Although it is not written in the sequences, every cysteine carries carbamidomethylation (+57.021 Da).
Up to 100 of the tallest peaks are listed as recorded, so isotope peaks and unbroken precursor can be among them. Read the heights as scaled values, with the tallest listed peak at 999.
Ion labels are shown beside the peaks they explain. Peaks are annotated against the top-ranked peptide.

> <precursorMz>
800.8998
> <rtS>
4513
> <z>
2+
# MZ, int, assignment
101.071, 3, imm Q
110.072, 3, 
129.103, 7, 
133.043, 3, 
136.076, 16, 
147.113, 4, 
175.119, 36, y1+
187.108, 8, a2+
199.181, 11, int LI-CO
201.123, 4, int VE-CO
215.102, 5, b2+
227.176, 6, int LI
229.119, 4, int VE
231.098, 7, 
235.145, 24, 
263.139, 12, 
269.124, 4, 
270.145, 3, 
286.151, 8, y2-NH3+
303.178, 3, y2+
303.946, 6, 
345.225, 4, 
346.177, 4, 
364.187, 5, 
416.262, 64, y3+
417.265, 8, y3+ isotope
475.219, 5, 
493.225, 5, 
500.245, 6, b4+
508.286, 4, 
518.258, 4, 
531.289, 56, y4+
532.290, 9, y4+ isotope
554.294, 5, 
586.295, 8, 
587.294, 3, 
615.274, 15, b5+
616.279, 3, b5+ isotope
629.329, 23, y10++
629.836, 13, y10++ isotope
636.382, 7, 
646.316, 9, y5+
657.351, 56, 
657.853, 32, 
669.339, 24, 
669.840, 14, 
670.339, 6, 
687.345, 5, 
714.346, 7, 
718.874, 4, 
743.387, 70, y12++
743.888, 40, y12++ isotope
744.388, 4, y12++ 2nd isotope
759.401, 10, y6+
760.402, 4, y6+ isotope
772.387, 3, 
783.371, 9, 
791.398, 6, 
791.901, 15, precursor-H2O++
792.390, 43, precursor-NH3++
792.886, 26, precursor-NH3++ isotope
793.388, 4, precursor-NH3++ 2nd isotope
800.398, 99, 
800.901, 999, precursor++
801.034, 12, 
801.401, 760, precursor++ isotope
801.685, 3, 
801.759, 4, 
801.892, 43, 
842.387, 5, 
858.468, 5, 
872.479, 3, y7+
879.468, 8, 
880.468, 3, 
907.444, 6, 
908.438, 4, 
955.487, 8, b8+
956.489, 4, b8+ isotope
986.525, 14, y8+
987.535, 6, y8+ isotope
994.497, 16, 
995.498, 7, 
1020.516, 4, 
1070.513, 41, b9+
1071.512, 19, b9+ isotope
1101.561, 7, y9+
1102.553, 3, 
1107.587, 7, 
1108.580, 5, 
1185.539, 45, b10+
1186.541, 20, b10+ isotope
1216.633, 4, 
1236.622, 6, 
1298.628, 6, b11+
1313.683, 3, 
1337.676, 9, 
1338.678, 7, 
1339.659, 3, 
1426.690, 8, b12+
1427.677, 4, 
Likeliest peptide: DVERDNLIDDLQR (0.99)
Calculated mass: 1599.7853 Da; Error: -0.1 ppm; Cleavages seen: 12 of 12; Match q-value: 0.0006; Taxon: Mus musculus; Neutral mass: 1599.785 Da; Termini: one end was not made by the enzyme; Order not shown by the fragments: none

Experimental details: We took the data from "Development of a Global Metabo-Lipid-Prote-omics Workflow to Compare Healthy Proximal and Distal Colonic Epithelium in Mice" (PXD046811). Sample origin: Mus musculus. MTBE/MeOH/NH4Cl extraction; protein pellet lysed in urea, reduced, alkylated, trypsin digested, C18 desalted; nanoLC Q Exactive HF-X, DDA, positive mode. Digestion enzyme: trypsin. The fragmentation method was HCD, and the measurements were made on Q Exactive HF-X.